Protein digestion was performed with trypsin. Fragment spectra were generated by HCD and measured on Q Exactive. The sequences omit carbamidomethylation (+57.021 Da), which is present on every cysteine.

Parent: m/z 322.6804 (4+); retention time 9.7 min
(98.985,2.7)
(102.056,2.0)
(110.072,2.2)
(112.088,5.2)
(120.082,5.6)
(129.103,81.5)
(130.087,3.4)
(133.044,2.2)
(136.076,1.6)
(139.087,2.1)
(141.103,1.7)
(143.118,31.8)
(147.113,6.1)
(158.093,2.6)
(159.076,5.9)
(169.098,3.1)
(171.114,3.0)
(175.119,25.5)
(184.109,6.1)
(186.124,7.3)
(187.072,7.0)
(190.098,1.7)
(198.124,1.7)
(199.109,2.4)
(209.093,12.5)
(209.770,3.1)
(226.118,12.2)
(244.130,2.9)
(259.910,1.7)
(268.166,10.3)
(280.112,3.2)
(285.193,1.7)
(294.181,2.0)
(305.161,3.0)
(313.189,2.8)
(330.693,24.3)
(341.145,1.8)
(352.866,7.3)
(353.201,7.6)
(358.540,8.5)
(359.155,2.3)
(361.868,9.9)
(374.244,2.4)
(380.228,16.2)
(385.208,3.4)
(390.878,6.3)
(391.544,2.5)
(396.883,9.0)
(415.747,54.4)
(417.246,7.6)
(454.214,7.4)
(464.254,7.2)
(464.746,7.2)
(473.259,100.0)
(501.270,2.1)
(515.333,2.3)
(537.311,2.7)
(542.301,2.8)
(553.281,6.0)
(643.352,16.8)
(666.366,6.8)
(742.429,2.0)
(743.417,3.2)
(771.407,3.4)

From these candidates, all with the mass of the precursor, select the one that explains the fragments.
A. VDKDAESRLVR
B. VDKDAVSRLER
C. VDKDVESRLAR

VDKDAVSRLER (B). Counting the matched b and y ions gives 7 for A, 9 for B and 7 for C.

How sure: near certain, 99%
Assignments:
y8 2+: 473.259
y7 2+: 415.747
internal AV-CO: 143.118
y1: 175.119
y5 2+: 330.693
y5-NH3: 643.352
y6 2+: 380.228
y10 3+: 396.883
y9 3+: 358.540
y3: 417.246
y8-H2O 2+: 464.254
y8-NH3 2+: 464.746
internal DA: 187.072
internal DA-CO: 159.076
immonium R-NH3: 112.088
internal AV: 171.114
internal DK: 244.130
y9 2+: 537.311
y1-NH3: 158.093
internal DKD: 359.155
y6-NH3: 742.429
immonium E: 102.056